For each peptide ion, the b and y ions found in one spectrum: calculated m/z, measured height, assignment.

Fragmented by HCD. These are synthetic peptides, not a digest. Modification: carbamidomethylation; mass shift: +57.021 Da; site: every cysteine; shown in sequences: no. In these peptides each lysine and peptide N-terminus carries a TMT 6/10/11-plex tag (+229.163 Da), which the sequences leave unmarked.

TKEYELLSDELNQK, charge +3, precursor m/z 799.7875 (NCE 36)
331.218 / 0.040 [b1]
344.742 / 0.020 [b2^2+]
376.276 / 0.460 [y1]
409.263 / 0.180 [b3^2+]
490.794 / 0.140 [b4^2+]
504.334 / 0.240 [y2]
555.316 / 1.000 [b5^2+]
611.858 / 0.700 [b6^2+]
618.377 / 0.390 [y3]
668.400 / 0.350 [b7^2+]
688.476 / 0.020 [b2]
711.916 / 0.100 [b8^2+]
731.461 / 0.160 [y4]
769.429 / 0.480 [b9^2+]
817.518 / 0.040 [b3]
833.951 / 0.270 [b10^2+]
860.504 / 0.120 [y5]
890.493 / 0.050 [b11^2+]
947.514 / 0.030 [b12^2+]
975.531 / 0.080 [y6]
980.582 / 0.030 [b4]
1011.543 / 0.010 [b13^2+]
1062.563 / 0.170 [y7]
1109.624 / 0.090 [b5]
1175.647 / 0.070 [y8]
1222.708 / 0.040 [b6]
1335.792 / 0.020 [b7]

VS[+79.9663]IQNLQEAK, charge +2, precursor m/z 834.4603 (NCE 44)
329.239 / 1.000 [b1]
376.276 / 0.940 [y1]
447.313 / 0.870 [y2]
496.237 / 0.060 [b2]
576.355 / 0.410 [y3]
704.414 / 0.300 [y4]
817.498 / 0.180 [y5]
931.541 / 0.140 [y6]

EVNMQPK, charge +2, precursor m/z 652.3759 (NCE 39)
359.213 / 0.430 [b1]
376.276 / 0.110 [y1]
458.281 / 0.180 [b2]
473.328 / 1.000 [y2]
572.324 / 0.290 [b3]
601.387 / 0.070 [y3]
703.365 / 0.240 [b4]
732.428 / 0.080 [y4]
831.423 / 0.440 [b5]
846.471 / 0.110 [y5]
928.476 / 0.020 [b6]
945.539 / 0.090 [y6]

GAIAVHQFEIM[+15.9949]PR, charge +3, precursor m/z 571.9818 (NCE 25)
272.172 / 0.110 [y2]
389.742 / 0.820 [b6^2+]
419.207 / 0.090 [y3]
453.772 / 1.000 [b7^2+]
468.734 / 0.080 [y7^2+]
471.313 / 0.060 [b3]
527.306 / 0.200 [b8^2+]
532.291 / 0.120 [y4]
537.263 / 0.400 [y8^2+]
542.350 / 0.510 [b4]
591.827 / 0.230 [b9^2+]
641.418 / 0.950 [b5]
661.334 / 0.170 [y5]
778.477 / 0.170 [b6]
808.402 / 0.500 [y6]
936.461 / 0.340 [y7]

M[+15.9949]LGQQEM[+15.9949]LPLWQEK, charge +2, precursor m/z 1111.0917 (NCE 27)
376.276 / 0.510 [y1]
377.206 / 0.320 [b1]
490.290 / 0.230 [b2]
505.318 / 0.370 [y2]
547.311 / 0.110 [b3]
633.377 / 0.440 [y3]
675.370 / 0.160 [b4]
803.428 / 0.180 [b5]
819.456 / 0.340 [y4]
922.993 / 0.030 [y13^2+]
932.471 / 0.170 [b6]
1029.593 / 1.000 [y6]
1142.677 / 0.130 [y7]
1192.590 / 0.330 [b8]
1289.713 / 0.100 [y8]
1402.727 / 0.050 [b10]
1546.814 / 0.030 [y10]
1845.908 / 0.030 [b13]